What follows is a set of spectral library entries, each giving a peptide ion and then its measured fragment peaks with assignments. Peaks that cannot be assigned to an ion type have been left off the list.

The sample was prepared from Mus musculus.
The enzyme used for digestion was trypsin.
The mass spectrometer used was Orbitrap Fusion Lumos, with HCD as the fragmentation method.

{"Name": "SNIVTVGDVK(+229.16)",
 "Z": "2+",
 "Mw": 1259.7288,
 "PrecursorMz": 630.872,
 "ions": [[173.128, 7, "int. VT-CO"], [174.087, 4, "a2"], [183.113, 6, "int. VT-H2O"], [185.056, 8, "b2-NH3"], [201.123, 7, "int. VT"], [202.082, 100, "b2"], [230.170, 20, "cleaved tag"], [287.172, 6, "a3"], [315.166, 31, "b3"], [376.276, 36, "y1"], [414.235, 3, "b4"], [475.344, 63, "y2"], [497.272, 7, "b5-H2O"], [515.282, 4, "b5"], [590.372, 15, "y3"], [647.393, 79, "y4"], [746.461, 30, "y5"], [847.508, 57, "y6"], [946.576, 20, "y7"]]}
Probability correct: 99%